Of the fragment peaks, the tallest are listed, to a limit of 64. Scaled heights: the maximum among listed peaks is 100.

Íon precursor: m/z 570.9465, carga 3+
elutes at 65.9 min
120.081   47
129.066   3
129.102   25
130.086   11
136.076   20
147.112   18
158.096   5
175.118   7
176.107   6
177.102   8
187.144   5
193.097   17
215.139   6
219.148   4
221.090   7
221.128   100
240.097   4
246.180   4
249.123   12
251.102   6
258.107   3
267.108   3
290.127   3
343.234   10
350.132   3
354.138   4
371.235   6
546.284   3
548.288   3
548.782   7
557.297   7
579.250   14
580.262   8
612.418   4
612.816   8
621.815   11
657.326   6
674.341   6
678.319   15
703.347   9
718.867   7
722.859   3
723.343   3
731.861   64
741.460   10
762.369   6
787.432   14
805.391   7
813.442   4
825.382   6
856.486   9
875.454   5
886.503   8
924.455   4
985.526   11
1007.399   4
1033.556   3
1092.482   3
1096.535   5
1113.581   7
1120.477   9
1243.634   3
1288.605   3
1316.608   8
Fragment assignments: 147.112 -> y1; 246.180 -> y2; 343.234 -> y3; 612.418 -> y5; 741.460 -> y6; 371.235 -> y6²⁺; 856.486 -> y7; 985.526 -> y8; 1113.581 -> y9; 557.297 -> y9²⁺; 621.815 -> y10²⁺; 703.347 -> y11²⁺; 731.861 -> y12²⁺; 805.391 -> y13²⁺; 249.123 -> b2; 129.102 -> y1-H2O; 130.086 -> y1-NH3; 548.288 -> y9-H2O²⁺; 548.782 -> y9-NH3²⁺; 612.816 -> y10-H2O²⁺; 722.859 -> y12-H2O²⁺; 723.343 -> y12-NH3²⁺; 221.128 -> a2; 193.097 -> internal GY-CO; 221.090 -> internal GY; 240.097 -> internal EQ-H2O; 258.107 -> internal EQ; 350.132 -> internal GYE; 120.081 -> immonium F; 136.076 -> immonium Y
Candidate: TFGYEQEDERLPVK
Posterior probability: 90%
Competing matches: n/a
Chemical formula: C76H115N19O26; Matched intensity: 69%; Bonds covered: 12 of 13; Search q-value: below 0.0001; Source protein: Short chain dehydrogenase (BATR1942_13765, A0ABM5M0I0); Taxon: Bacillus atrophaeus; Observed mass: 1709.818 Da; Order taken from the database: R10-L11

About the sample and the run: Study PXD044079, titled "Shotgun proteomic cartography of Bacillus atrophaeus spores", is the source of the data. Taxonomy: Bacillus atrophaeus ATCC 9372. Conditions of this sample: strain: ATCC 9372; material: spores; extract: SDS-PAGE single band, trypsin digest. For digestion, trypsin was used. The data come from Q Exactive HF.